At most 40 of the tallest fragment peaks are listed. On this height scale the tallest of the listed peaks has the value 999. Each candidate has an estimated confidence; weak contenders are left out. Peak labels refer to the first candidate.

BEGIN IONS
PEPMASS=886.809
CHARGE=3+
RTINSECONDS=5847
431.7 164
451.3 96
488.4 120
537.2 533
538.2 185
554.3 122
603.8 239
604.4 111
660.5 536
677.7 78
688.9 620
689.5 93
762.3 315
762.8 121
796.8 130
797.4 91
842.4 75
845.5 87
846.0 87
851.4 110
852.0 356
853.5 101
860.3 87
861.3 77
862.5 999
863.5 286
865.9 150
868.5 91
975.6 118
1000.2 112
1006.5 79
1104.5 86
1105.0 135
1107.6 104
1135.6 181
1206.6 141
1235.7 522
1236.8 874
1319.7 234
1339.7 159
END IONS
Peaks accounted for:
y1+ +K(+304.21) 451.3
y5+ 862.5
y5++ 431.7
y6+ +L 975.6
y6++ 488.4
y7+ +C(+57.02) 1135.6
y9+ +GF 1339.7
b7+ 1107.6
b7++ 554.3
b8+ +V 1206.6
b8++ 603.8
b9+ +I 1319.7
b9++ 660.5
b10++ +G 688.9
b11++ +F 762.3
b12++ +C(+57.02) 842.4
b17++ 1105.0
y5-NH3+ 845.5
y5+ iso1 863.5
Candidates, best first:
1) (+304.21)-TTWAEVDVIGFC(+57.02)LPANEK(+304.21) | 90%
Molecular formula: C108[13C]14H190N24[15N]4O35S
Theoretical neutral mass: 2657.4020 Da
Explained intensity: 54%
Bond coverage: 8 of 17
Protein: GTPase Era (era, A0A291Q827)
Residues: 96-113
Measured neutral mass: 2657.405 Da
Stretches of unproven order: T1-D7, P14-E17

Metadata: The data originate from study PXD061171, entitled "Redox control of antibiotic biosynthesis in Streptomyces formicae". Sample from Streptomyces formicae. Sample details: material: whole-cell biomass; medium: SFM agar; time: 5 days growth. Proteolysis was carried out with trypsin. The spectra come from Orbitrap Eclipse, and fragmentation was by CID. The fragment scans are low resolution (about ±0.5 m/z).